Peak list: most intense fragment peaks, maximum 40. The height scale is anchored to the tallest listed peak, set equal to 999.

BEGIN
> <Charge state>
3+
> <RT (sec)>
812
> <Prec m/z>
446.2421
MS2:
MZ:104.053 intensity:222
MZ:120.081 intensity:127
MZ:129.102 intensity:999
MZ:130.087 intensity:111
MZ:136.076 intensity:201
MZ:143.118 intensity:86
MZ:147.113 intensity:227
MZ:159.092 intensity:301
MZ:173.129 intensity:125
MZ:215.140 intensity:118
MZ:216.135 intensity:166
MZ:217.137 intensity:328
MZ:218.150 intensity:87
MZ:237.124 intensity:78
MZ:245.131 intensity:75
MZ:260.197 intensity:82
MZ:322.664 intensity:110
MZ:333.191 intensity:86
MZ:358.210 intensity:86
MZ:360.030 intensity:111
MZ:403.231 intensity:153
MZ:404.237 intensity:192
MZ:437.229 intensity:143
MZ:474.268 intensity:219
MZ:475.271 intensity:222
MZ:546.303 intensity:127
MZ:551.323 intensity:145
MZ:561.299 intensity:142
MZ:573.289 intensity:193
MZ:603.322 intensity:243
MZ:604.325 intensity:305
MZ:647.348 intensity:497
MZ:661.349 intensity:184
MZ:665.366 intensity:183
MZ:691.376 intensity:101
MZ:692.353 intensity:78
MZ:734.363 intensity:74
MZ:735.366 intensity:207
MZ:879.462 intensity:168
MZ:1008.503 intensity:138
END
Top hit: SKIEDVNFKEK (0.99)
Modifications: none
Molecular formula: C59H97N15O20
Monoisotopic mass: 1335.7034 Da
Explained intensity: 42%
Backbone bonds with an ion: 7 of 10
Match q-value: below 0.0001
From protein: DUF420 domain-containing protein (Celly_1888, F0RCL4)
Position in protein: 2-12
Protein's organism: Cellulophaga lytica
Observed mass: 1335.704 Da
Stretches of unproven order: S1-K2, F8-E10
Fragment assignments: 120.081 -> imm. F, 129.102 -> y1-H2O, 130.087 -> y1-NH3, 147.113 -> y1, 216.135 -> b2, 551.323 -> y4, 561.299 -> y9++, 573.289 -> b5, 647.348 -> y5-H2O, 665.366 -> y5, 879.462 -> y7, 1008.503 -> y8

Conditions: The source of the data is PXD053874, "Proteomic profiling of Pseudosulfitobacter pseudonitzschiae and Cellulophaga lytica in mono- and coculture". Species in the dataset: Cellulophaga lytica and Pseudosulfitobacter pseudonitzschiae. Cells harvested from RMAR agar plates, lysed in SDS/DTT buffer by sonication, digested using protein aggregation capture on microparticles; nano-LC (nLC1000) Orbitrap Exploris 480 data-dependent MS/MS, label-free quantification with MaxQuant. Sample details: material: cells from agar colonies; medium: RMAR agar (1.2% agar). The peptides result from digestion with trypsin. Run on Orbitrap Exploris 480, fragmented with HCD.